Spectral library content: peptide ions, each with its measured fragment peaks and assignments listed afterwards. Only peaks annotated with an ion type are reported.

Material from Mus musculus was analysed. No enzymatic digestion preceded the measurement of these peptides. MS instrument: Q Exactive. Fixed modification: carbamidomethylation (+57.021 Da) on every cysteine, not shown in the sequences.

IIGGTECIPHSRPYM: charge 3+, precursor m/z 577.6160
[887.415, 100] "y7"
[1504.660, 64] "y13"
[199.180, 48] "a2"
[136.075, 22] "immonium Y"
[110.071, 16] "immonium H"
[1617.724, 13] "y14"
[790.362, 9] "y6"
[1486.624, 9] "y13-18"
[653.303, 9] "y5"
[1000.495, 9] "y8"
[227.174, 8] "b2"
[102.055, 8] "immonium E"
[1160.520, 8] "y9"
[133.043, 4] "immonium C(cam)"
[216.097, 4] "int. GGT"
[566.265, 3] "y4"
[869.406, 3] "y7-18"
[410.170, 3] "y3"
Confidence in the match: 99%